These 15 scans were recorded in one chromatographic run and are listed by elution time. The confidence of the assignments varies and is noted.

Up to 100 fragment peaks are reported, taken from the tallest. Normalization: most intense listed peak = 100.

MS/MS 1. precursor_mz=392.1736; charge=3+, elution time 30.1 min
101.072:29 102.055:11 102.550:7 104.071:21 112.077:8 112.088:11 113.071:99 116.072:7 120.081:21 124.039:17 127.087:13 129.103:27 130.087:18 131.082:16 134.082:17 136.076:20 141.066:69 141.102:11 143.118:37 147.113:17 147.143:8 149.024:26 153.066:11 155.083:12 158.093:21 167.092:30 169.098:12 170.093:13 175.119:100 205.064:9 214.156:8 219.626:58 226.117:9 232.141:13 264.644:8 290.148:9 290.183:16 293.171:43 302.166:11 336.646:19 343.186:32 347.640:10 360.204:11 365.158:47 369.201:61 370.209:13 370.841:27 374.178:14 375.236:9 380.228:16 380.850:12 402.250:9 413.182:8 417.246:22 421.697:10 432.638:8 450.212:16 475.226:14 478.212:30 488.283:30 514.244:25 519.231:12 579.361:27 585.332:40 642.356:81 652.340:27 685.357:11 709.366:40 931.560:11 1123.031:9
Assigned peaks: 175.119 y1 +R, 290.148 y2 +D, 478.212 y4 +GM, 336.646 y5^2 +H(+57.02), 365.158 y6^2 +G, 421.697 y7^2 +L, 450.212 y8^2 +G, 514.244 y10^2 +GA, 205.064 b2 +M(+15.99)G, 158.093 y1-17, 413.182 y7-17^2, 141.066 b2-64, 370.841 prec-64^3, 112.088 Imm-R-17
Suggested sequence: M(+15.99)GAGLGH(+57.02)GMDR [moderate]

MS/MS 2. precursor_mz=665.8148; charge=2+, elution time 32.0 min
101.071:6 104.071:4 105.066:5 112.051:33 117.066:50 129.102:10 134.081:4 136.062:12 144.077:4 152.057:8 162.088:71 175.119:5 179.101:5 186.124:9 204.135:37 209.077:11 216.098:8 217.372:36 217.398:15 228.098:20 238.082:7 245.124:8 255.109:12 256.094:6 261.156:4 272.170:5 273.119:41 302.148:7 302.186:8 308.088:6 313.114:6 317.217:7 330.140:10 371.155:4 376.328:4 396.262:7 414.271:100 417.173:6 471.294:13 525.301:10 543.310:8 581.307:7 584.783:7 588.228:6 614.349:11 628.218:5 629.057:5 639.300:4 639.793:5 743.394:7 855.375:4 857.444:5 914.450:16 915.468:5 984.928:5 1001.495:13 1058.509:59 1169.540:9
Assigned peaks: 204.135 y2 +GK, 317.217 y3 +L, 414.271 y4 +P, 543.310 y5 +E, 614.349 y6 +A, 743.394 y7 +E, 857.444 y8 +N, 914.450 y9 +G, 1001.495 y10 +S, 1058.509 y11 +G, 273.119 b2 +(+57.02)-SQ, 330.140 b3 +G, 417.173 b4 +S, 588.228 b6 +GN, 129.102 y1-18, 186.124 y2-18, 396.262 y4-18, 525.301 y5-18, 1169.540 y12-17, 584.783 y12-18^2, 255.109 b2-18, 256.094 b2-17, 313.114 b3-17, 117.066 a1, 245.124 a2, 302.148 a3, 101.071 Imm-Q
Suggested sequence: (+57.02)-SQGSGNEAEPLGK [moderate]

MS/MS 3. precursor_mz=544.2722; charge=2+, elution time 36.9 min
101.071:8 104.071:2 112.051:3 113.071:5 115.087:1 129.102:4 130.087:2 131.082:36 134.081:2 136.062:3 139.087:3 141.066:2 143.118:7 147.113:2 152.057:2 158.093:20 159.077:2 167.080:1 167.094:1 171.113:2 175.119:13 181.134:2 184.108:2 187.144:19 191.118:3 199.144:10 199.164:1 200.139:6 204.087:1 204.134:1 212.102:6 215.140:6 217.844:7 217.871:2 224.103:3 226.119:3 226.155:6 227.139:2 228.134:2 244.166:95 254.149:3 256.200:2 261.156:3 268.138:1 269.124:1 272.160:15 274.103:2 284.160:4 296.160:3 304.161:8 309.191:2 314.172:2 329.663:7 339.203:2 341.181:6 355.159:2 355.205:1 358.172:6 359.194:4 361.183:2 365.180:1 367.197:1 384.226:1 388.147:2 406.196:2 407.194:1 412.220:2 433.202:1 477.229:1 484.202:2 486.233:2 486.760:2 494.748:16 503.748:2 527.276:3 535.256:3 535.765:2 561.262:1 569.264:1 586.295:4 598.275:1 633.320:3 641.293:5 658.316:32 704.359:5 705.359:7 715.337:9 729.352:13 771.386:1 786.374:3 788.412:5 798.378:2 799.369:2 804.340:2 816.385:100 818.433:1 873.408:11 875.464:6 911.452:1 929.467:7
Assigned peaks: 175.119 y1 +R, 304.161 y2 +E, 433.202 y3 +E, 561.262 y4 +Q, 658.316 y5 +P, 329.663 y5^2, 729.352 y6 +A, 365.180 y6^2, 816.385 y7 +S, 929.467 y8 +L, 159.077 b1 +(+57.02)-T, 272.160 b2 +L, 359.194 b3 +S, 158.093 y1-17, 641.293 y5-17, 798.378 y7-18, 911.452 y8-18, 254.149 b2-18, 341.181 b3-18, 412.220 b4-18, 131.082 a1, 244.166 a2, 535.765 prec-17^2, 226.119 int PQ, 355.159 int PQE, 484.202 int PQEE, 101.071 Imm-Q
Suggested sequence: (+57.02)-TLSAPQEER [moderate]

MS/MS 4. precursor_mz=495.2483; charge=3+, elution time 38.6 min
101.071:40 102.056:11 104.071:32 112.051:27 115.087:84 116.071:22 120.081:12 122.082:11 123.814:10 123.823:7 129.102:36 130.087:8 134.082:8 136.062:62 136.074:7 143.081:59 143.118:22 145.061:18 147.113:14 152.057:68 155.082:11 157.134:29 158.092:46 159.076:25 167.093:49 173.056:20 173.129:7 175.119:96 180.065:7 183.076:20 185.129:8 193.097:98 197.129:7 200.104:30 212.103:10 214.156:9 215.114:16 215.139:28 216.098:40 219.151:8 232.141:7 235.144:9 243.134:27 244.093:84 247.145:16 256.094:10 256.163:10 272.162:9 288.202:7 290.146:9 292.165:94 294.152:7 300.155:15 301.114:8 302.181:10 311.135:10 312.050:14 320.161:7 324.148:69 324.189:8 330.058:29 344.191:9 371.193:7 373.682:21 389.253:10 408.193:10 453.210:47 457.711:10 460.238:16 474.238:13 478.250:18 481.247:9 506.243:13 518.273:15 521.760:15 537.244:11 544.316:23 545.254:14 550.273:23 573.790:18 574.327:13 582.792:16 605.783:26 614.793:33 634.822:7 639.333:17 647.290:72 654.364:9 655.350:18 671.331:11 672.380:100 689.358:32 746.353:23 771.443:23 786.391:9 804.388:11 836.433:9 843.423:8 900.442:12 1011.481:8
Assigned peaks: nothing assigned
Suggested sequence: unassigned

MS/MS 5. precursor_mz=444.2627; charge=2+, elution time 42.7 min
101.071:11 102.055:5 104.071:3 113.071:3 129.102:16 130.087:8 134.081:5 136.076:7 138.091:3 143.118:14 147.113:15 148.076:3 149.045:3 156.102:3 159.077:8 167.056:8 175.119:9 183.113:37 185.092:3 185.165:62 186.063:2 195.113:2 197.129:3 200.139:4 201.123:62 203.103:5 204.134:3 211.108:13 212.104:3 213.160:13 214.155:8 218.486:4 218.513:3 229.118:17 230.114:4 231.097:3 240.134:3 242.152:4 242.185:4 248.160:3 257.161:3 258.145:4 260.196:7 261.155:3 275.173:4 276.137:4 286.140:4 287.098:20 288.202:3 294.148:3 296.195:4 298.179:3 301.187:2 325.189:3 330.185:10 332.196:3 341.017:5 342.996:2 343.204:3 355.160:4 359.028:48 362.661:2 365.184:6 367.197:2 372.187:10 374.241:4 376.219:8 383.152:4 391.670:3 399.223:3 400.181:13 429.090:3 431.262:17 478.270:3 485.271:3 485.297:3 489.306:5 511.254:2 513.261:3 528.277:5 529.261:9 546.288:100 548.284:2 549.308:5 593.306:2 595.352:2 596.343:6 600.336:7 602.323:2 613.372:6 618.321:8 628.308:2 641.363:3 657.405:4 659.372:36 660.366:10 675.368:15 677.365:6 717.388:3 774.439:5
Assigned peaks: 147.113 y1 +K, 275.173 y2 +Q, 376.219 y3 +T, 489.306 y4 +L, 675.368 y5 +E(+57.02), 774.439 y6 +V, 213.160 b2 +LV, 399.223 b3 +E(+57.02), 129.102 y1-18, 130.087 y1-17, 257.161 y2-18, 258.145 y2-17, 595.352 b5-18, 185.165 a2, 101.071 Imm-Q
Suggested sequence: LVE(+57.02)LTQK [moderate]

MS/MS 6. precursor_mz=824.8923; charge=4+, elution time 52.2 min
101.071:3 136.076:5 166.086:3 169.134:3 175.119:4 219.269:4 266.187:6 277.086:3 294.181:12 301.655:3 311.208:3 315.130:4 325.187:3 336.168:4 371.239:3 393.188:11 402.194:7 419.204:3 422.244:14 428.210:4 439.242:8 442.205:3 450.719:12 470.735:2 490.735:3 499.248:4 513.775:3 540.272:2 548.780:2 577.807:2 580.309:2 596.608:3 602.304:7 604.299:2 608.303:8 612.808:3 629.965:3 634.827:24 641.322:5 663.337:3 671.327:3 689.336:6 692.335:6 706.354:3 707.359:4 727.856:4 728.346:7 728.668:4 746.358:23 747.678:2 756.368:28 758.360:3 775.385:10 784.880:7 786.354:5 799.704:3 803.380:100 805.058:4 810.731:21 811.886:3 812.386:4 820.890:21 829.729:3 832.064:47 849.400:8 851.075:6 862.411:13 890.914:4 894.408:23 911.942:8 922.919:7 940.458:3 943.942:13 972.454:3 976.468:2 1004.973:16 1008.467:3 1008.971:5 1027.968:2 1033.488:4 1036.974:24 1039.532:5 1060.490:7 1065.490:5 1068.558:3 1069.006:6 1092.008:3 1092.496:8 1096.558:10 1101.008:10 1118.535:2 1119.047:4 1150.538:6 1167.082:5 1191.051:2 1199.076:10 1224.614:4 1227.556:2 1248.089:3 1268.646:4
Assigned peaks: 175.119 y1 +R, 371.239 y3 +PV, 513.775 y10^2, 577.807 y11^2 +Q, 1268.646 y12 +N, 634.827 y12^2, 692.335 y13^2 +D, 727.856 y14^2 +A, 756.368 y15^2 +G, 820.890 y16^2 +E, 894.408 y17^2 +M(+15.99), 596.608 y17^3, 943.942 y18^2 +V, 1008.467 y19^2 +E, 1036.974 y20^2 +G, 1101.008 y21^2 +Q, 1150.538 y22^2 +V, 799.704 y23^3 +P, 832.064 y24^3 +P, 439.242 b3 +(+57.02)-RPQ, 602.304 b4 +Y, 301.655 b4^2, 689.336 b5 +S, 803.380 b6 +N, 402.194 b6^2, 450.719 b7^2 +P, 499.248 b8^2 +P, 1096.558 b9 +V, 548.780 b9^2, 1224.614 b10 +Q, 612.808 b10^2, 641.322 b11^2 +G, 811.886 y16-18^2, 862.411 y17-64^2, 911.942 y18-64^2, 976.468 y19-64^2, 1004.973 y20-64^2, 1027.968 y20-18^2, 1069.006 y21-64^2, 1092.008 y21-18^2, 1092.496 y21-17^2, 1118.535 y22-64^2, 671.327 b5-18, 336.168 b5-18^2, 786.354 b6-17, 393.188 b6-18^2, 442.205 b7-17^2, 490.735 b8-17^2, 540.272 b9-17^2, 604.299 b10-17^2, 775.385 a6, 1068.558 a9, 277.086 int M(+15.99)E, 294.181 int PPV, 315.130 int QGE, 325.187 int PVQ, 608.303 int PPVQGE, 101.071 Imm-Q, 136.076 Imm-Y, 812.386 y16-18^2 iso1, 1008.971 y19^2 iso1, 1119.047 y22-64^2 iso1
Suggested sequence: (+57.02)-RPQYSNPPVQGEVM(+15.99)EGADNQGAGEQGRPVR [moderate]

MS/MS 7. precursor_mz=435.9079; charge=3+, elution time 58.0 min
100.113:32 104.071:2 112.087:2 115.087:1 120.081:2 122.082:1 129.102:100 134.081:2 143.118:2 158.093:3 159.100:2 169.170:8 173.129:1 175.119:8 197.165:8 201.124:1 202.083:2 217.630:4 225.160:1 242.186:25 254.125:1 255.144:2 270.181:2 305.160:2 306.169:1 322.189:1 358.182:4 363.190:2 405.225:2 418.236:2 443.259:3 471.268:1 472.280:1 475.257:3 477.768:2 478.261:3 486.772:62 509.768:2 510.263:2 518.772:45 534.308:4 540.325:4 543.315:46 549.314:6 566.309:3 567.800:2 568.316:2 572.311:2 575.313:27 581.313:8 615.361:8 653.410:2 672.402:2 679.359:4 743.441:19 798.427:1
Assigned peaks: 175.119 y1 +R, 322.189 y2 +F, 679.359 y5 +PIM(+15.99), 418.236 y6^2 +R, 475.257 y7^2 +N, 518.772 y8^2 +S, 575.313 y9^2 +L, 270.181 b2 +(+57.02)-VL, 566.309 b9^2, 158.093 y1-17, 305.160 y2-17, 405.225 y3-64, 615.361 y5-64, 443.259 y7-64^2, 486.772 y8-64^2, 509.768 y8-18^2, 510.263 y8-17^2, 543.315 y9-64^2, 129.102 a1, 242.186 a2, 173.129 int LS-28, 201.124 int LS, 202.083 int SN, 358.182 int SNR, 471.268 int LSNR, 112.087 Imm-R-17, 120.081 Imm-F
Suggested sequence: (+57.02)-VLSNRPIM(+15.99)FR [high]

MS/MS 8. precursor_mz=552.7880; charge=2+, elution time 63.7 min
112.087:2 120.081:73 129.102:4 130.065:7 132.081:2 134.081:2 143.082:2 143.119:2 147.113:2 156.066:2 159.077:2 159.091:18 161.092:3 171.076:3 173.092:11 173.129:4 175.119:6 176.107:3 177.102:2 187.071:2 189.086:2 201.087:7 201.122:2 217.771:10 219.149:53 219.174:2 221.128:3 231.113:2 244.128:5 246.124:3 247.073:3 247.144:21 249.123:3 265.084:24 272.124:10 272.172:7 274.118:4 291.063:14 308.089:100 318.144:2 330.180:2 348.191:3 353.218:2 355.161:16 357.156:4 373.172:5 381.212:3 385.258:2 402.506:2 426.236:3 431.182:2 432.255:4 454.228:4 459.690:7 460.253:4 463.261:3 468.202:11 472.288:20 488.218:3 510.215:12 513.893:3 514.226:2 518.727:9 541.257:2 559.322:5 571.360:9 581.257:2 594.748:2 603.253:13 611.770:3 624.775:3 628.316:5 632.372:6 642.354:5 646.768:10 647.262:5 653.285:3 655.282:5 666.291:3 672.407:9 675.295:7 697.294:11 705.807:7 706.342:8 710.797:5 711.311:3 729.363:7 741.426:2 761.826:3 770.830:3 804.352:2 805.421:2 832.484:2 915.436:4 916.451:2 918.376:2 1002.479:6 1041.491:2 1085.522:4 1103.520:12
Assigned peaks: 175.119 y1 +R, 460.253 y3 +E(+57.02)V, 559.322 y4 +V, 706.342 y5 +M(+15.99), 805.421 y6 +V, 187.071 b2 +EG, 642.354 y5-64, 741.426 y6-64, 381.212 b4-18, 159.077 a2, 112.087 Imm-R-17
Suggested sequence: EGLVM(+15.99)VE(+57.02)VR [low]

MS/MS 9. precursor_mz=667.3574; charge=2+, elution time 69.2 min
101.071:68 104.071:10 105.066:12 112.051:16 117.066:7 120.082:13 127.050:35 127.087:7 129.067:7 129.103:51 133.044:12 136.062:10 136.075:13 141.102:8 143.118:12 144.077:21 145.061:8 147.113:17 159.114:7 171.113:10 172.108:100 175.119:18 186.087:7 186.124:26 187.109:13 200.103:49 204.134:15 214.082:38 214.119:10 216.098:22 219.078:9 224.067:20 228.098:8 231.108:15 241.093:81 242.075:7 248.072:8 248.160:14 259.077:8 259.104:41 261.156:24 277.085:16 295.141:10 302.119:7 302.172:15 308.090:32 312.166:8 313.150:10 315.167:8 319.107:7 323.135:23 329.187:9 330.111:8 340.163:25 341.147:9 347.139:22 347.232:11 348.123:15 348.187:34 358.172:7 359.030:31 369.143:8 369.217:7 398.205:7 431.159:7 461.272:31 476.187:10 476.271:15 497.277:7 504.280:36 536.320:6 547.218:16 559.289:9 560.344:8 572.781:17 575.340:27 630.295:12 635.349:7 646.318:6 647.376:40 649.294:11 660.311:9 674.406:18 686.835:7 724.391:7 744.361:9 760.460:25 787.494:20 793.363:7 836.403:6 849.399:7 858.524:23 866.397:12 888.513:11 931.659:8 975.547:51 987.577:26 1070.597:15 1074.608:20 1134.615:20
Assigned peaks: 147.113 y1 +K, 248.160 y2 +T, 347.232 y3 +V, 476.271 y4 +E, 575.340 y5 +V, 674.406 y6 +V, 787.494 y7 +L, 858.524 y8 +A, 987.577 y9 +E, 1134.615 y10 +M(+15.99), 129.067 b1 +(+57.02)-A, 200.103 b2 +A, 347.139 b3 +M(+15.99), 476.187 b4 +E, 547.218 b5 +A, 660.311 b6 +L, 129.103 y1-18, 559.289 y10-17^2, 101.071 a1, 172.108 a2, 330.111 int AM(+15.99)E-18, 348.123 int AM(+15.99)E
Suggested sequence: (+57.02)-AAM(+15.99)EALVVEVTK [high]

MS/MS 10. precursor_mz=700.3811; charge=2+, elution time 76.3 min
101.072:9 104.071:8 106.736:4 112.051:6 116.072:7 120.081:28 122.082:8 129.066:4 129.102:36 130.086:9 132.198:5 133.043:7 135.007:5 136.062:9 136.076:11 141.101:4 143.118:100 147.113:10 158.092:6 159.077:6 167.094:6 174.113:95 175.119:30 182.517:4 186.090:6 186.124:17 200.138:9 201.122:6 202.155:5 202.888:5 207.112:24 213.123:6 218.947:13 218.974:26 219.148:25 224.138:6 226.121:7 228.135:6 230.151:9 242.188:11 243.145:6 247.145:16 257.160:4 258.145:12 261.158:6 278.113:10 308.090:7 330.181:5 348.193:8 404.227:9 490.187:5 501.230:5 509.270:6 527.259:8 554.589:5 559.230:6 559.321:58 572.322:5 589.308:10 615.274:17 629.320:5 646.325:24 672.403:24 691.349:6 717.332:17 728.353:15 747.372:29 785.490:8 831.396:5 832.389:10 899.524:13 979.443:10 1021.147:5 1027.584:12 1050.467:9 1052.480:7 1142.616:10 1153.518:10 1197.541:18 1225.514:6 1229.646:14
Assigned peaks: 175.119 y1 +R, 559.321 y5, 672.403 y6 +I, 785.490 y7 +I, 899.524 y8 +N, 1027.584 y9 +Q, 1142.616 y10 +D, 1229.646 y11 +S, 258.145 b2 +(+57.02)-IS, 501.230 b4 +DQ, 615.274 b5 +N, 728.353 b6 +I, 158.092 y1-17, 143.118 a1, 230.151 a2, 101.072 Imm-Q
Suggested sequence: (+57.02)-ISDQNIIPSVTR [high]

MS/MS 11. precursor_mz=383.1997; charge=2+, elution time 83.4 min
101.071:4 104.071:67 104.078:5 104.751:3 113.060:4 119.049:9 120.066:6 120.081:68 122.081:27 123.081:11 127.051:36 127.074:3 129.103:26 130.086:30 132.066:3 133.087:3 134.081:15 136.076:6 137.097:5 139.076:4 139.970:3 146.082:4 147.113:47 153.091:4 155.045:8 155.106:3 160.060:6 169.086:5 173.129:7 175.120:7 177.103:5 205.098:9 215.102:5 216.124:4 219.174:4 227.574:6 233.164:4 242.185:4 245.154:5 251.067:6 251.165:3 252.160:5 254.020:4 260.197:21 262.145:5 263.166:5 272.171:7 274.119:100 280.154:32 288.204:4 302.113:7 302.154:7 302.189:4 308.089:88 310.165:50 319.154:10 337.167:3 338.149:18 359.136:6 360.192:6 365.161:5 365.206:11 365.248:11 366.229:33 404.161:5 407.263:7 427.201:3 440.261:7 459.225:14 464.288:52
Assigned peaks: 147.113 y1 +K, 260.197 y2 +I, 407.263 y3 +F, 464.288 y4 +G, 155.045 b2 +D(-18.01)G, 302.113 b3 +F, 359.136 b4 +G, 129.103 y1-18, 130.086 y1-17, 242.185 y2-18, 127.051 a2, 274.119 a3, 120.081 Imm-F
Suggested sequence: D(-18.01)GFGFIK [high]

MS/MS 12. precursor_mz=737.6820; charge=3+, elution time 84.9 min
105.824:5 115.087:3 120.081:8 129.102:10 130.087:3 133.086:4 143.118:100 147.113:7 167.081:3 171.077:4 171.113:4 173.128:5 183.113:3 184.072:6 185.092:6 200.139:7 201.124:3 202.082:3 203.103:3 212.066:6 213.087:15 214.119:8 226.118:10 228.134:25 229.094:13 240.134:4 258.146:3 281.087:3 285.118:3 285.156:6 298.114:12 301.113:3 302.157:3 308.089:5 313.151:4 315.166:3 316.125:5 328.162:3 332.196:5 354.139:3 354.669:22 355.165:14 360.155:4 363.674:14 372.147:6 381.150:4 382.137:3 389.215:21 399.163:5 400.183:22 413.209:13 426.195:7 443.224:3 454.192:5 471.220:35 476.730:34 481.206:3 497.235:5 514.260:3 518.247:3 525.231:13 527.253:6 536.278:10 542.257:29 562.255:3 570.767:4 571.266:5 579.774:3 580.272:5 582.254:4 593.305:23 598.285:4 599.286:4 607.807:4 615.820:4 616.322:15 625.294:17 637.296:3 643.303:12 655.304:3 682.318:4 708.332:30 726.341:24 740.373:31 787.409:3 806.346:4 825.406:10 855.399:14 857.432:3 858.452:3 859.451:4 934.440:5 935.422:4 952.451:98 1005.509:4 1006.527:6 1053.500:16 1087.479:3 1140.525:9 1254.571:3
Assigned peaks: 147.113 y1 +K, 332.196 y3 +GQ, 389.215 y4 +G, 536.278 y5 +F, 593.305 y6 +G, 740.373 y7 +F, 855.399 y8 +D, 952.451 y9 +P, 476.730 y9^2, 1053.500 y10 +T, 527.253 y10^2, 1140.525 y11 +S, 570.767 y11^2, 1254.571 y12 +N, 171.113 b1 +(+57.02)-I, 228.134 b2 +G, 285.156 b3 +G, 400.183 b4 +D, 471.220 b5 +A, 542.257 b6 +A, 643.303 b7 +T, 129.102 y1-18, 130.087 y1-17, 258.146 y2-17, 315.166 y3-17, 934.440 y9-18, 935.422 y9-17, 518.247 y10-18^2, 562.255 y11-17^2, 625.294 b7-18, 726.341 b8-18, 825.406 b9-18, 143.118 a1, 200.139 a2, 443.224 a5, 514.260 a6, 173.128 int TV-28, 183.113 int TV-18, 184.072 int NS-18, 185.092 int PD-28, 201.124 int TV, 202.082 int NS, 203.103 int TT, 213.087 int PD, 214.119 int VN, 229.094 int NN, 298.114 int NNS-18, 301.113 int GGDA, 316.125 int NNS, 328.162 int VNN, 360.155 int PDF, 120.081 Imm-F, 571.266 y11^2 iso1
Suggested sequence: (+57.02)-IGGDAATTVNNSTPDFGFGGQK [high]

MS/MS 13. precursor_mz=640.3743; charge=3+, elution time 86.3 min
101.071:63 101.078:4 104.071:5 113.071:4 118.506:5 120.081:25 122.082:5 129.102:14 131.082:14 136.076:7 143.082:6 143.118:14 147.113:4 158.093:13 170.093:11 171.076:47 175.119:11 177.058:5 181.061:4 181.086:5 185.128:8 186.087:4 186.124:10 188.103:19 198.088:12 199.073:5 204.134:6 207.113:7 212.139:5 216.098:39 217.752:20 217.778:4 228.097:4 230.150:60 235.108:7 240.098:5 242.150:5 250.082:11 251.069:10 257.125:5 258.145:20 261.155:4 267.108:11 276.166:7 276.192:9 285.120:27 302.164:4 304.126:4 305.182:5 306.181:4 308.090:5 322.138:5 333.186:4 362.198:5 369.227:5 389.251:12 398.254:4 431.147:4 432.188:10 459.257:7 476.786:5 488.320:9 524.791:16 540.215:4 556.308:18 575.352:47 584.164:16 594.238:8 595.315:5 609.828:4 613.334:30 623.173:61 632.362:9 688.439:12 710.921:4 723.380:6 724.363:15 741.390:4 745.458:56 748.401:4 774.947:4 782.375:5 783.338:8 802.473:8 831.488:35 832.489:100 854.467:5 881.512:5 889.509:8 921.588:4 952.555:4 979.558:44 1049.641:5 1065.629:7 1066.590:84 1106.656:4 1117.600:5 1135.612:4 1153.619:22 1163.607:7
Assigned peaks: 147.113 y1 +K, 204.134 y2 +G, 305.182 y3 +T, 362.198 y4 +G, 459.257 y5 +P, 556.308 y6 +P, 613.334 y7 +G, 741.390 y8 +Q, 854.467 y9 +I, 710.921 y14^2, 774.947 y15^2 +Q, 831.488 y16^2 +L, 258.145 b2 +(+57.02)-TV, 952.555 b8, 476.786 b8^2, 1065.629 b9 +L, 129.102 y1-18, 186.124 y2-18, 595.315 y7-18, 723.380 y8-18, 724.363 y8-17, 131.082 a1, 230.150 a2, 101.071 Imm-Q
Suggested sequence: (+57.02)-TVLQRPLSLIQGPPGTGK [low]

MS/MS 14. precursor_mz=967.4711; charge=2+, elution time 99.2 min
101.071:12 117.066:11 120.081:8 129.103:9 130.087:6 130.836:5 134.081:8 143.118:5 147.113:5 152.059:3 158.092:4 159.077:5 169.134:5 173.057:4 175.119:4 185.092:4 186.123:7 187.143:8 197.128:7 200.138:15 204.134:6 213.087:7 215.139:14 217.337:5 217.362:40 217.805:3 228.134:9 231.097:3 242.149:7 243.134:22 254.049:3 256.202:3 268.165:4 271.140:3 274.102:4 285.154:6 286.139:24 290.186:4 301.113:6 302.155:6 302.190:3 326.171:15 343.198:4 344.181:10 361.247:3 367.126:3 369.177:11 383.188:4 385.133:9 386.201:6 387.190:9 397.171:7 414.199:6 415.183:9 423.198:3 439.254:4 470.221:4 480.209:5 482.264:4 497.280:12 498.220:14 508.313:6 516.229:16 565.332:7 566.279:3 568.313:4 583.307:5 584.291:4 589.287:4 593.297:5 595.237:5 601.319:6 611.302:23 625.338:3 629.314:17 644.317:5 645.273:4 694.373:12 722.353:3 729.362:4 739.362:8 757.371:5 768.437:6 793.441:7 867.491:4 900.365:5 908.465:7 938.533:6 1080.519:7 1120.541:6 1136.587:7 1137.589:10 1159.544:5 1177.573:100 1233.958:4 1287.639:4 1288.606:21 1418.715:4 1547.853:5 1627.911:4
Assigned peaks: 147.113 y1 +K, 361.247 y3 +TI, 508.313 y4 +F, 694.373 y5 +E(+57.02), 793.441 y6 +V, 908.465 y7 +D, 1080.519 y9 +GD, 1177.573 y10 +P, 589.287 y10^2, 1418.715 y12 +LQ, 173.057 b2 +GD, 286.139 b3 +L, 415.183 b4 +E, 516.229 b5 +T, 629.314 b6 +L, 757.371 b7 +Q, 129.103 y1-18, 130.087 y1-17, 1288.606 y11-17, 644.317 y11-18^2, 397.171 b4-18, 498.220 b5-18, 611.302 b6-18, 739.362 b7-18, 601.319 a6, 187.143 int TL-28, 197.128 int TL-18, 213.087 int ET-18, 215.139 int TL, 231.097 int ET, 242.149 int LQ, 243.134 int LE, 326.171 int LET-18, 343.198 int TLQ, 344.181 int LET, 385.133 int PGDD, 101.071 Imm-Q, 120.081 Imm-F
Suggested sequence: GDLETLQPGDDVE(+57.02)FTIK [moderate]

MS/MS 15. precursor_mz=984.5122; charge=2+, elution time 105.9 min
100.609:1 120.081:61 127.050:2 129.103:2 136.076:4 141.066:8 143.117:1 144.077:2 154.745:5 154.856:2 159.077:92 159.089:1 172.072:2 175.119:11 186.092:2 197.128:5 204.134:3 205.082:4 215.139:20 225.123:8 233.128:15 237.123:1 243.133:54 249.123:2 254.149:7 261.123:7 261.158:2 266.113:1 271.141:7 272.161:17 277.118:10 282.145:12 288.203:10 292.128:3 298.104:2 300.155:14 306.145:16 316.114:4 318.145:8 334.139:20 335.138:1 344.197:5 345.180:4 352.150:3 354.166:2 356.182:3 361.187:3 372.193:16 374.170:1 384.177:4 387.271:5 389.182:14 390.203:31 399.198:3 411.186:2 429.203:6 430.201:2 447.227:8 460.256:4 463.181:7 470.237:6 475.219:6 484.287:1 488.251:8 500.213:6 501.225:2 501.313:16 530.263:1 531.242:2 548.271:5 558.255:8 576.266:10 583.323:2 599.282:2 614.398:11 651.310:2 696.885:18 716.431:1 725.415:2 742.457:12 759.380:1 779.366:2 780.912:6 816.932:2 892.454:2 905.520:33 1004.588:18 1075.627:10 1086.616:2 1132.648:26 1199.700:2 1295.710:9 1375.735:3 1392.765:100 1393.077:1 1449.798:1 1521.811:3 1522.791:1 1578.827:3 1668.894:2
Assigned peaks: 175.119 y1 +R, 288.203 y2 +L, 387.271 y3 +V, 501.313 y4 +N, 614.398 y5 +I, 742.457 y6 +Q, 905.520 y7 +Y, 1004.588 y8 +V, 1075.627 y9 +A, 1132.648 y10 +G, 1295.710 y11 +Y, 1392.765 y12 +P, 696.885 y12^2, 1578.827 y13 +E(+57.02), 243.133 b2 +EL, 390.203 b3 +F, 576.266 b4 +E(+57.02), 484.287 y4-17, 1375.735 y12-17, 780.912 y13-18^2, 225.123 b2-18, 372.193 b3-18, 558.255 b4-18, 215.139 a2, 548.271 a4, 233.128 int PY-28, 261.123 int PY, 261.158 int LF, 292.128 int YQ, 306.145 int FE(+57.02)-28, 318.145 int PYG, 334.139 int FE(+57.02), 389.182 int PYGA, 447.227 int LFE(+57.02), 488.251 int PYGAV, 651.310 int PYGAVY, 120.081 Imm-F, 136.076 Imm-Y
Suggested sequence: ELFE(+57.02)PYGAVYQINVLR [moderate]

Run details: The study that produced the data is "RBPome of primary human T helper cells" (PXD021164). The specimen is from Homo sapiens. Sample conditions: material: CD4+ T helper cells (TH0 culture); treatment: UV crosslinking; extract: oligo-dT RNA interactome capture eluate, RNase treated. The proteins were cleaved with trypsin. Which instrument and fragmentation? Q Exactive HF and HCD.